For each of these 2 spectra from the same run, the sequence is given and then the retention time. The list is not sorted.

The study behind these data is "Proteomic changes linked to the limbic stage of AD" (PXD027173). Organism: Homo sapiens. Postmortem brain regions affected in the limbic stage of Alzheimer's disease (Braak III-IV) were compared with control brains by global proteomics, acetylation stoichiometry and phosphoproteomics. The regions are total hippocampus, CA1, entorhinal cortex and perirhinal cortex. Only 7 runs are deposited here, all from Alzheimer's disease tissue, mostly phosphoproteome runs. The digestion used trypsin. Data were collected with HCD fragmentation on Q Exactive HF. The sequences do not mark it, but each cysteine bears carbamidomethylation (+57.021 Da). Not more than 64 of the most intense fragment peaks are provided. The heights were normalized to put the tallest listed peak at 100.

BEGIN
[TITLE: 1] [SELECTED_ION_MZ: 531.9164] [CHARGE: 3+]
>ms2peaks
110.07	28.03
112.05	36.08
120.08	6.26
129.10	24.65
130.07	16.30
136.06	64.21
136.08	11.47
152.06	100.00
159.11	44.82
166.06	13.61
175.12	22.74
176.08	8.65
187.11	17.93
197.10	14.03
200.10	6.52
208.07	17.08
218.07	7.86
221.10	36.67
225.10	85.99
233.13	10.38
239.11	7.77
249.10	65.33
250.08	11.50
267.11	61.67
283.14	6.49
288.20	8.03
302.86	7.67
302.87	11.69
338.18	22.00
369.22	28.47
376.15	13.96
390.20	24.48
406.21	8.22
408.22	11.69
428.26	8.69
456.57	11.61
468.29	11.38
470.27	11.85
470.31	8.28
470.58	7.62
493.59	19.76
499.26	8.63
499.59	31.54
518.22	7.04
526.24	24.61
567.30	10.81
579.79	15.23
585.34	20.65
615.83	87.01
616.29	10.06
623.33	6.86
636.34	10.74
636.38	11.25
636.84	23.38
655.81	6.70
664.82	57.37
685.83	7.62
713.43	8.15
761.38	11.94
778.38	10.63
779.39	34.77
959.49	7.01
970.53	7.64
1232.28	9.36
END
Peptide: SHIAQWS(ph)PHTPPR
Assignment confidence: 0.98
Other contenders: none in contention
What each peak is: 225.10: b2, 369.22: y3, 110.07: immonium H, 526.24: prec-NH3+++, 175.12: y1, 338.18: b3, 579.79: y10-H3PO4++, 197.10: a2, 470.27: y4, 636.34: y11-H3PO4++, 499.26: prec-H3PO4+++, 959.49: y8-H3PO4
Elution time: 54.4 minutes

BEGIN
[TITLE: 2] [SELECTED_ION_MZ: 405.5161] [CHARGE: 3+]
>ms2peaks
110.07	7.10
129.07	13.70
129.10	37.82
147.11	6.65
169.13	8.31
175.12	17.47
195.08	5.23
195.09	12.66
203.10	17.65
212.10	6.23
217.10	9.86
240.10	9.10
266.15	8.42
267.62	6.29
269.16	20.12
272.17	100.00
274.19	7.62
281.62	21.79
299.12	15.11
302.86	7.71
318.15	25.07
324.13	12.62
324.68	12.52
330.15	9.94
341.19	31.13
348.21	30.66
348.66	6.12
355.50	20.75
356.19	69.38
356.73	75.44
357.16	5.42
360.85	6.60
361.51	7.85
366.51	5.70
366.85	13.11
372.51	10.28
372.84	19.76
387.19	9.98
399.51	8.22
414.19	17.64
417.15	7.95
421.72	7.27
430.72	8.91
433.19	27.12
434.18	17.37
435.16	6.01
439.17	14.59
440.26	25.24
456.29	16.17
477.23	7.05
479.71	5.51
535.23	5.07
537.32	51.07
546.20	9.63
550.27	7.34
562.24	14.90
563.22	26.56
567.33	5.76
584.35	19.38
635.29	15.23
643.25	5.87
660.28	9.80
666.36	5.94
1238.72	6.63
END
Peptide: QQGHEPVS(ph)PR
Assignment confidence: 0.99
Other contenders: none in contention
What each peak is: 272.17: y2, 537.32: y5-H3PO4, 341.19: y3-H3PO4, 433.19: b4-H2O, 563.22: b5-NH3, 440.26: y4-H3PO4, 318.15: y5++, 281.62: b5-H2O++, 269.16: y5-H3PO4++, 175.12: y1, 434.18: b4-NH3, 635.29: y5, 562.24: b5-H2O, 439.17: y3, 195.09: internal-GH, 324.13: internal-GHE, 330.15: b6-H2O++, 217.10: b4-H2O++, 660.28: b6-NH3, 240.10: b2-NH3, 430.72: y8-H3PO4++, 399.51: prec-H2O+++, 110.07: immonium H, 666.36: y6-H3PO4, 479.71: y8++, 535.23: y9-NH3++
Elution time: 18.5 minutes